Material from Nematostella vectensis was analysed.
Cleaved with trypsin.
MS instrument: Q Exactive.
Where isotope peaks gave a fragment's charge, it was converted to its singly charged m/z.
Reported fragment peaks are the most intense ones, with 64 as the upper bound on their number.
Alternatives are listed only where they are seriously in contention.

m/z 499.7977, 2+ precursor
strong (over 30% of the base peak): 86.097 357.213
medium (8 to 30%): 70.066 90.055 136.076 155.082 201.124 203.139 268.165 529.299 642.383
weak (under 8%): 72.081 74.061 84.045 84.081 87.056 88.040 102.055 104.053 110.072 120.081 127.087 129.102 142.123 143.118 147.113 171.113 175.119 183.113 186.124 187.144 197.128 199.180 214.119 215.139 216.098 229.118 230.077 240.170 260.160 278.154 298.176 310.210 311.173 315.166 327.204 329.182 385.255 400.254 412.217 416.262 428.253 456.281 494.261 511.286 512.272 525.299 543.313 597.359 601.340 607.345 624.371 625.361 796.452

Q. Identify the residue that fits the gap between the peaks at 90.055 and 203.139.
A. The distance between the peaks is 113.084, which fits the residue mass of leucine or isoleucine (L/I), 113.084.

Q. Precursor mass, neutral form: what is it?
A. 997.581 Da, calculated as (m/z − 1.00728) × 2.

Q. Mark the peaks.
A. 90.055 (y1); 203.139 (y2); 260.160 (y3); 357.213 (y4); 456.281 (y5); 215.139 (b2); 543.313 (b5); 642.383 (b6); 796.452 (b8); 197.128 (b2-H2O); 310.210 (b3-H2O); 525.299 (b5-H2O); 624.371 (b6-H2O); 625.361 (b6-NH3); 187.144 (a2); 127.087 (int PG-CO); 143.118 (int GL-CO); 155.082 (int PG); 171.113 (int GL); 186.124 (int NV-CO); 214.119 (int NV); 216.098 (int TN); 268.165 (int PGL); 311.173 (int NVP); 315.166 (int TNV); 329.182 (int LTN); 412.217 (int TNVP); 428.253 (int LTNV); 70.066 (imm P); 72.081 (imm V); 74.061 (imm T); 86.097 (imm L/I); 87.056 (imm N)

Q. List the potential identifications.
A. ITLTNVPGLA
Match confidence: firm, 99%

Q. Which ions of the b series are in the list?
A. b2, b5, b6 and b8.